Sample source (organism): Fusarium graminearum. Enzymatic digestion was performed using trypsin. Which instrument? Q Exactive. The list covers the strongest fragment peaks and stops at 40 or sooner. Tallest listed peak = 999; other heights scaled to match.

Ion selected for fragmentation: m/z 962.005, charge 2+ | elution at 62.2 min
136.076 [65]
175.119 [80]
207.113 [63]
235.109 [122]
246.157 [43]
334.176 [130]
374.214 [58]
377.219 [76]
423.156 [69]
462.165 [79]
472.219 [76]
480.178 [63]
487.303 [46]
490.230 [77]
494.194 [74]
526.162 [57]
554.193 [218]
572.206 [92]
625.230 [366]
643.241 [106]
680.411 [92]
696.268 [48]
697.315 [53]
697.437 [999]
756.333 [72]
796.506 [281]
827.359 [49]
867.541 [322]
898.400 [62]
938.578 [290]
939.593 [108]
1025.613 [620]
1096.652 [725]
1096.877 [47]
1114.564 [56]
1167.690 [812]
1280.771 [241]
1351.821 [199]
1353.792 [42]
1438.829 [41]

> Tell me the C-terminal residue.
R, that is, arginine.

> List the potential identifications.
YAVC(+47.98)SALAASAAVPLLQAR [0.90]

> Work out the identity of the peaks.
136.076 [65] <Y immonium>
175.119 [80] <y1+>
207.113 [63] <a2+>
235.109 [122] <b2+>
246.157 [43] <y2+>
334.176 [130] <b3+>
374.214 [58] <y3+>
377.219 [76] <?>
423.156 [69] <internal-C(+47.98)SAL>
462.165 [79] <?>
472.219 [76] <?>
480.178 [63] <?>
487.303 [46] <y4+>
490.230 [77] <?>
494.194 [74] <?>
526.162 [57] <?>
554.193 [218] <b5-H2O+>
572.206 [92] <b5+>
625.230 [366] <b6-H2O+>
643.241 [106] <b6+>
680.411 [92] <y6-NH3+>
696.268 [48] <?>
697.315 [53] <?>
697.437 [999] <y6+>
756.333 [72] <b7+>
796.506 [281] <y7+>
827.359 [49] <b8+>
867.541 [322] <y8+>
898.400 [62] <b9+>
938.578 [290] <y9+>
939.593 [108] <?>
1025.613 [620] <y10+>
1096.652 [725] <y11+>
1096.877 [47] <?>
1114.564 [56] <?>
1167.690 [812] <y12+>
1280.771 [241] <y13+>
1351.821 [199] <y14+>
1353.792 [42] <?>
1438.829 [41] <y15+>

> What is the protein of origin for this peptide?
Large ribosomal subunit protein uL4 C-terminal domain-containing protein (MDCFG202_LOCUS206396, A0A9N8NJJ1, Gibberella zeae), residues 1203 to 1221 (not unique: other genes encoding it, 1).